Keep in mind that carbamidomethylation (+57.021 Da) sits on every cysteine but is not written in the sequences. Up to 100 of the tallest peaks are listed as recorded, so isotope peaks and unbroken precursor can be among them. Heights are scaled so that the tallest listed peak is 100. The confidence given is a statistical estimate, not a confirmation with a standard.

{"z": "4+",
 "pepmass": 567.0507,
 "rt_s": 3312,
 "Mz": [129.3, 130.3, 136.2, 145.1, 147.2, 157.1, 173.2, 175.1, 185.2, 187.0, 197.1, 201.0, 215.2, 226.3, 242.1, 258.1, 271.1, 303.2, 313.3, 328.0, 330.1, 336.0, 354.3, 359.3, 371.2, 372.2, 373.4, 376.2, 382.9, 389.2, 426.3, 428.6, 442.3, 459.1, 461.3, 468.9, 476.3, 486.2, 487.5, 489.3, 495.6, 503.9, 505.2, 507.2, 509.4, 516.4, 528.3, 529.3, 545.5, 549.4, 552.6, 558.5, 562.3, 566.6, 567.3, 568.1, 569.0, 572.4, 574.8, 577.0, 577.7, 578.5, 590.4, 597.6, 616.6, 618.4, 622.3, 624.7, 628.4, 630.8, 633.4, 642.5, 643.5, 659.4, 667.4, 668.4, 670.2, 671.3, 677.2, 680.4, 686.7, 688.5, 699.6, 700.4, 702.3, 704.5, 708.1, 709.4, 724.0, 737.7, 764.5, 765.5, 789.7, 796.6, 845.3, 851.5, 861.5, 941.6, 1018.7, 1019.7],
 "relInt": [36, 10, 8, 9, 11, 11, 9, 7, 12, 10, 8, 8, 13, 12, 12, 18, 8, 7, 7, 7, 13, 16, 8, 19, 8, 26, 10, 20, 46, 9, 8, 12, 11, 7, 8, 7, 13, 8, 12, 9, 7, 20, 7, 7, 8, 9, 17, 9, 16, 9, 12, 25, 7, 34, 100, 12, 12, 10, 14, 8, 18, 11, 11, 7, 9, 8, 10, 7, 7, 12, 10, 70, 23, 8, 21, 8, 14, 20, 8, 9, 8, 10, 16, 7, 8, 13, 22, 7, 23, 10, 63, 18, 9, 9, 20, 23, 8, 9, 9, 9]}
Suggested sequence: IKTLAGDRVTVEMSPYDLEK, 0.99
Molecular formula: C99H165N25O33S | Precursor error: +0.6 ppm | Intensity explained: 24% | Protein match: Translation initiation factor IF-1 (infA, A0A1S1P2X5) | Location: 45-64
Peak labels: 147.2 = y1 +K, 389.2 = y3 +LE, 667.4 = y5 +YD, 764.5 = y6 +P, 382.9 = y6^2, 851.5 = y7 +S, 642.5 = b12^2, 708.1 = b13^2 +M, 129.3 = y1-H2O, 509.4 = b5-H2O, 136.2 = immonium Y, 668.4 = y5 13C, 765.5 = y6 13C

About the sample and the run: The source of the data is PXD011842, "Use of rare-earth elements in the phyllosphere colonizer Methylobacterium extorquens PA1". Source organism: Methylorubrum extorquens PA1. Conditions of this sample: strain: PA1; material: bacterial cells. The protease here was trypsin. The measurements used Orbitrap Fusion as the mass spectrometer and HCD for fragmentation. Fragment m/z values are accurate only to about 0.5.